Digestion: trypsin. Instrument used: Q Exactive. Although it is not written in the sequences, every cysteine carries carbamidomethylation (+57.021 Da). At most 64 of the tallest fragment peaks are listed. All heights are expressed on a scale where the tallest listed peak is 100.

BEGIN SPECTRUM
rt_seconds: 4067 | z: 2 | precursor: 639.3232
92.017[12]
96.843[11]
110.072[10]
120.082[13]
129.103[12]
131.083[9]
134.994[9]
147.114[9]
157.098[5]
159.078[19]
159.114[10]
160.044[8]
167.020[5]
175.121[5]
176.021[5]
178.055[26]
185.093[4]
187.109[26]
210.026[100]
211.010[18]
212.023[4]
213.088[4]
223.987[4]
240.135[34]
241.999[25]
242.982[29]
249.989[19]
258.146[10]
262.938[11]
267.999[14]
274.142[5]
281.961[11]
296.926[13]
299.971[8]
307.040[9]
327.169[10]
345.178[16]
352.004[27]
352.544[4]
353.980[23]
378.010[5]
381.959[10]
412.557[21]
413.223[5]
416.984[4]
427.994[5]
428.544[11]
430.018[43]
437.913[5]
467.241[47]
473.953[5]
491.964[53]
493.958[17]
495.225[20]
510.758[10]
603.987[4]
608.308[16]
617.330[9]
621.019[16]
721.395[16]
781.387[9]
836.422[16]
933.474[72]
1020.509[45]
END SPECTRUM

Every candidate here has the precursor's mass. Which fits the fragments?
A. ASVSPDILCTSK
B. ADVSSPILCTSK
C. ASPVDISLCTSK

Answer: A
Matched fragment ions of the b and y series: 12 for A, 4 for B and 4 for C.

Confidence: almost certain
Assigned peaks: y8 (933.474), y8++ (467.241), y9 (1020.509), b3-H2O (240.135), y4 (495.225), b2 (159.078), b4 (345.178), y7 (836.422), y5 (608.308), y6 (721.395), y1-H2O (129.103), b3 (258.146), b4-H2O (327.169), y9++ (510.758), y1 (147.114), a2 (131.083), int(SVS) (274.142)